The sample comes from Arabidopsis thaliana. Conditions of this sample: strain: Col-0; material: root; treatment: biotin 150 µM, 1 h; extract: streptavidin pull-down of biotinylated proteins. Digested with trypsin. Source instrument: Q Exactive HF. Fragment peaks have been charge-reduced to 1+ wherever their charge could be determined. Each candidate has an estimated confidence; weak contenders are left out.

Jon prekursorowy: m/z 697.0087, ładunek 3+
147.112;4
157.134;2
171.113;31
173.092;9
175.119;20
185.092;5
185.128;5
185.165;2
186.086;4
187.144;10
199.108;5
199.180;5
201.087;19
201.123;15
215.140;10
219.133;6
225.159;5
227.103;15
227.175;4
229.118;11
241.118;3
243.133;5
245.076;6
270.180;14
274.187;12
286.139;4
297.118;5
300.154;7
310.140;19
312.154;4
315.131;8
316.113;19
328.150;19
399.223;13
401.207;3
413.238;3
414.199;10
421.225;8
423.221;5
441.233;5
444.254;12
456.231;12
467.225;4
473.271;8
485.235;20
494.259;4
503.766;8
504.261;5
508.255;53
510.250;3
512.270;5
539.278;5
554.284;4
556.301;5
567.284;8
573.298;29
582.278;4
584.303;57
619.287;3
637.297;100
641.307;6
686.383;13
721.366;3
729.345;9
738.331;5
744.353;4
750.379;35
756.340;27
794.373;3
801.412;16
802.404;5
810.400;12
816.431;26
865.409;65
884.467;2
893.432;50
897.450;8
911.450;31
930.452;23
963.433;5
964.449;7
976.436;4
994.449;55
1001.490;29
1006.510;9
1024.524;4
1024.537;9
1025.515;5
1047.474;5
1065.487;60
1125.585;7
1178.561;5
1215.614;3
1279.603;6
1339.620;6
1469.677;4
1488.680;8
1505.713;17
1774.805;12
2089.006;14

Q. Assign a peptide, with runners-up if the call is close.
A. {"VAVEGQPETIAEDIESM[Oxidation]VR": 0.99}

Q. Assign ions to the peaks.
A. y1 175.119; y2 274.187; y3 421.225; y4 508.255; y5 637.297; y6 750.379; y7 865.409; y8 994.449; y9 1065.487; y10 1178.561; y13 1505.713; b2 171.113; b3 270.180; b4 399.223; b6 584.303; b8 810.400; b9 911.450; b10 1024.537; y4-CH4SO 444.254; y5-CH4SO 573.298; y5-H2O 619.287; y6-CH4SO 686.383; y7-CH4SO 801.412; y8-CH4SO 930.452; y8-H2O 976.436; y9-CH4SO 1001.490; y9-H2O 1047.474; y11-CH4SO 1215.614; y13-NH3 1488.680; y13-H2O^2 744.353; b9-H2O 893.432; b10-H2O 1006.510; prec 2089.006; int(IA-CO) 157.134; int(AE-CO) 173.092; int(IA) 185.128; int(GQ) 186.086; int(TI-CO) 187.144; int(PE-CO) 199.108; int(AE) 201.087; int(VE-CO) 201.123; int(TI) 215.140; int(PE) 227.103; int(VE) 229.118; int(IE) 243.133; int(ED) 245.076; int(VEG) 286.139; int(EGQ-H2O) 297.118; int(AVE) 300.154; int(PET-H2O) 310.140; int(EGQ) 315.131; int(AED) 316.113; int(PET) 328.150; int(VEGQ) 414.199; int(PETI) 441.233; int(PETIA) 512.270